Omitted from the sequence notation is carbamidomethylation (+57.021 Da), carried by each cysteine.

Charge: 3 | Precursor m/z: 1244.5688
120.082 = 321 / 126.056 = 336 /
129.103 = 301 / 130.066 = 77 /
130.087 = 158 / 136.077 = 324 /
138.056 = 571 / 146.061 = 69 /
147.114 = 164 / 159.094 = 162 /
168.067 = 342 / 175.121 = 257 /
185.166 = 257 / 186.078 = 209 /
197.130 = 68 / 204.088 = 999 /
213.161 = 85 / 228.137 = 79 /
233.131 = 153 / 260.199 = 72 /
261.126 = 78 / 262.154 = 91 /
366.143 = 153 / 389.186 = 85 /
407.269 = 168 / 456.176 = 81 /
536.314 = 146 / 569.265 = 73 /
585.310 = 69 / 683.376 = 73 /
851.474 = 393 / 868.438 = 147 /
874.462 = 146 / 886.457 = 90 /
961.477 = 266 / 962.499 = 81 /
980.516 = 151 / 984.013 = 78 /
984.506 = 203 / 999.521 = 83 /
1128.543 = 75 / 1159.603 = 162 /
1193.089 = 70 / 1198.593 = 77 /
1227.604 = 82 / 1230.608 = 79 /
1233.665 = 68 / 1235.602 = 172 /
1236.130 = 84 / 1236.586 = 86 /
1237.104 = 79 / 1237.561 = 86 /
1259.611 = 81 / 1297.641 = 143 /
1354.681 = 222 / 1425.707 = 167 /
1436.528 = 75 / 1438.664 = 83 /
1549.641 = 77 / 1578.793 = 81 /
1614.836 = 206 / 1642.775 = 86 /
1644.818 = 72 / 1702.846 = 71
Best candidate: LVSLSEQELVDCDTEENQGCAGGLM(ox)EPAFEFIK (confidence 90%)
Molecular formula: C158H247N39O59S3
Calculated mass: 3730.6688 Da
Observed mass: 3730.685 Da
Residues the ladder does not order: L1-V2, S3-E8, L9-Q18, G19-C20, G22-M25, P27-A28
Matched peaks: F immonium at 120.082 | y(1)-H2O at 129.103 | y(1)-NH3 at 130.087 | y(1) at 147.114 | a(2) at 185.166 | b(2) at 213.161 | internal-GGL at 228.137 | y(2) at 260.199 | y(3) at 407.269 | y(4) at 536.314 | y(5) at 683.376 | y(7) at 851.474 | b(8)-H2O at 868.438 | b(8) at 886.457 | y(8)-H2O at 962.499 | y(8) at 980.516 | y(11)-CH4SO at 1233.665 | y(12) at 1354.681 | y(13) at 1425.707 | y(15) at 1642.775

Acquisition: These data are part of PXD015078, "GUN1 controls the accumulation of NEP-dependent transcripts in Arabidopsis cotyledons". The origin of the sample is Arabidopsis thaliana. Recorded for this sample: strain: Col-0; genotype: wild type; material: seedlings (cotyledons); treatment: lincomycin; time: 6 days after sowing; extract: soluble protein fraction. Protease used: trypsin. MS instrument: Q Exactive.